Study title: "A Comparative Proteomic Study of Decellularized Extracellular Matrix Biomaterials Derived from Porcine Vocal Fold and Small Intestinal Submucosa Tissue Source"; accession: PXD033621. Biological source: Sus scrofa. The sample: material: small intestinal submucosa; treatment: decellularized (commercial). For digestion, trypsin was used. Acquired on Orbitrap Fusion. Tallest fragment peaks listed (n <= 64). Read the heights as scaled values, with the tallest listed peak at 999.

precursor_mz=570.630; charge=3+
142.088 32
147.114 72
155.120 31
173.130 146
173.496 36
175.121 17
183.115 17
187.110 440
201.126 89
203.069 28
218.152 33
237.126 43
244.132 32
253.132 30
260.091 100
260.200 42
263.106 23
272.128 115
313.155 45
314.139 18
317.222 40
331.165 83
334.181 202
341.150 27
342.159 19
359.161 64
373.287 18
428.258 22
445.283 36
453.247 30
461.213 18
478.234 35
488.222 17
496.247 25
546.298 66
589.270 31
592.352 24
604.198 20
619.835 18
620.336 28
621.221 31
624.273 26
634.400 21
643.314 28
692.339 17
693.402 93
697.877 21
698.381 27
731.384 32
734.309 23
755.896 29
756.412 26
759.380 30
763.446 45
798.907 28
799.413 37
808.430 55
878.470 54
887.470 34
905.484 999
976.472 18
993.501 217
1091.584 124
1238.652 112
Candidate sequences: {"LSDGVFK[Carboxymethyl]PDTFQGLK": "75%"}
Measured neutral mass: 1708.868 Da
Peak identities: y1 at 147.114; a2 at 173.130; b2-H2O at 183.115; b2 at 201.126; internal SD at 203.069; internal SDG at 260.091; y2 at 260.200; internal DGV at 272.128; internal PDT at 314.139; y3 at 317.222; internal FK[Carboxymethyl] at 334.181; internal SDGV at 359.161; y4-NH3 at 428.258; y4 at 445.283; y8++ at 453.247; y9++ at 546.298; internal PDTFQ at 589.270; y5 at 592.352; y10++ at 619.835; y6 at 693.402; y12++ at 697.877; y12++ iso1 at 698.381; y14++ at 798.907; y14++ iso1 at 799.413; y7 at 808.430; y8-H2O at 887.470; y8 at 905.484; y9 at 1091.584; y10 at 1238.652